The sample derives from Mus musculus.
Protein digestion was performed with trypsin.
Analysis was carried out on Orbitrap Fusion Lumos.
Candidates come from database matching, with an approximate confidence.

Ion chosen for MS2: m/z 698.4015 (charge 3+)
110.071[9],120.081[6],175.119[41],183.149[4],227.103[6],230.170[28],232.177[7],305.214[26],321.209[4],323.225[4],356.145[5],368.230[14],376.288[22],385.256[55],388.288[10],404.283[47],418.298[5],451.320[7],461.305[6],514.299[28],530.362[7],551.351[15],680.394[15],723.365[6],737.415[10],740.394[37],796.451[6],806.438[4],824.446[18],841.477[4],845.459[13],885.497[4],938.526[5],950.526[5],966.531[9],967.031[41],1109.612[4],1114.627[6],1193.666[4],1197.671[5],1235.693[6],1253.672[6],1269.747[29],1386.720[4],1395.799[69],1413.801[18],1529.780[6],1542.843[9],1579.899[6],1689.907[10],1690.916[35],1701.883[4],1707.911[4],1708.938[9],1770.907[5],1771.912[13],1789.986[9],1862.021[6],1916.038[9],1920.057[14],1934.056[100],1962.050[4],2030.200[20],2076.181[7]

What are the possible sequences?
(+304.21)-VFEGSPK(+304.21)PEEPLR
How sure: 99%

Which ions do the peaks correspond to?
1395.80 y10-H2O | 385.26 y3 | 404.28 b1 | 175.12 y1 | 740.39 y6 | 1690.92 b10-H2O | 1269.75 y8 | 514.30 y4 | 305.21 intact tag | 376.29 a1 | 1413.80 y10 | 824.45 b5 | 551.35 b2 | 680.39 b3 | 368.23 y3-NH3 | 845.46 y12 2+ | 737.42 b4 | 1689.91 y12 | 1542.84 y11 | 1708.94 b10 | 530.36 internal-PK(+304.21) | 1579.90 b9 | 227.10 internal-PE | 120.08 Imm-F | 723.37 y6-NH3 | 796.45 a5 | 356.15 internal-PEE | 806.44 b5-H2O | 885.50 internal-PK(+304.21)PEE

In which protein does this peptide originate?
Neutral cholesterol ester hydrolase 1 (Nceh1, Q8BLF1), residues 94 to 106.